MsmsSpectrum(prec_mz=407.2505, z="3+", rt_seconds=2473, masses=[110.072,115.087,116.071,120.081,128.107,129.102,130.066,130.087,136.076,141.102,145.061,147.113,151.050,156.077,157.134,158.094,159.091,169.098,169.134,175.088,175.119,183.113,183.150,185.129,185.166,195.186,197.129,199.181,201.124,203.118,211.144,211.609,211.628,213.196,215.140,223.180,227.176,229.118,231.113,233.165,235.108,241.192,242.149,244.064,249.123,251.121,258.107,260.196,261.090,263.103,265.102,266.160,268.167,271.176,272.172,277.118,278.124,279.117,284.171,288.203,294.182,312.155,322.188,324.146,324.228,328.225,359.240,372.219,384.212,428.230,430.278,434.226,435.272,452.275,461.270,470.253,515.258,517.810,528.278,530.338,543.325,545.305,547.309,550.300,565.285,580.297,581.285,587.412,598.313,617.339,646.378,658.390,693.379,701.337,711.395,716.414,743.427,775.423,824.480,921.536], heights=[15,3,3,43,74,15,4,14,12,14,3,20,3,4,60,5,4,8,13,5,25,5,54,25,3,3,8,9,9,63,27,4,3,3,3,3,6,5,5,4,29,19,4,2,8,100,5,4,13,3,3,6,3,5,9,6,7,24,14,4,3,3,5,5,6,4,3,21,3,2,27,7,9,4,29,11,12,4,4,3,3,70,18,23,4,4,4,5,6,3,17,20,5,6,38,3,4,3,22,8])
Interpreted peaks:
175.12,y1
322.19,y2
435.27,y3
824.48,y6
211.14,b2
268.17,b3
543.33,b5
272.17,b5++
158.09,y1-NH3
183.15,a2
120.08,imm F
Proposed sequence: LPGKFKNLFR (favoured, 80%); else none of these (outside chance, 20%)
Neutral mass: 1218.730 Da

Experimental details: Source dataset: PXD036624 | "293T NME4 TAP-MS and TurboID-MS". Organism(s): Homo sapiens. Sample details: strain: HEK293T; material: cells; treatment: bait: NME4. Protease: trypsin. These are HCD spectra acquired on Q Exactive HF.